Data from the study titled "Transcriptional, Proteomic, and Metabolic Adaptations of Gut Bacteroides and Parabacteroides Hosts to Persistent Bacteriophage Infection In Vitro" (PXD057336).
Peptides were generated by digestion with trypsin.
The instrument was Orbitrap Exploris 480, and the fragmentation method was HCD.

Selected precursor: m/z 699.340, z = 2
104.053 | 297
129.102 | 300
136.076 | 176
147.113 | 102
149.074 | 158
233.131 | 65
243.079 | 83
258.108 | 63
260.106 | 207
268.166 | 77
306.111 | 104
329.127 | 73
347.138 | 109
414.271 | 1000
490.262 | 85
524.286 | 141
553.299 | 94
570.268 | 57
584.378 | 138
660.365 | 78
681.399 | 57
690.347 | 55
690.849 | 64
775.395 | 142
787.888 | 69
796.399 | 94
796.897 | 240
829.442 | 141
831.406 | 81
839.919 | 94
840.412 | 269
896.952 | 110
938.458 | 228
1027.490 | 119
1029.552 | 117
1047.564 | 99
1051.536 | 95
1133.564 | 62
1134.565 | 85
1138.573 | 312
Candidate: MQSLYDAVNTQK
How sure: 0.99
Modified residues: none; Molecular formula: C59H96N16O21S; Matched intensity: 38%; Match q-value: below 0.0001; Protein: DUF3829 domain-containing protein (DWX27_22635, A0A3E4L1S2); Position in protein: 216-227; Taxon: Bacteroides intestinalis; Observed mass: 1396.665 Da; Residues whose order the peaks leave open: M1-Q2, A7-V8, N9-Q11
Peak identities: 1138.573 is y10, 129.102 is y1-H2O, 104.053 is imm. M, 938.458 is y8, 260.106 is b2, 136.076 is imm. Y, 775.395 is y7, 347.138 is b3, 147.113 is y1, 1051.536 is y9, 490.262 is y4, 243.079 is b2-NH3, 660.365 is y6, 329.127 is b3-H2O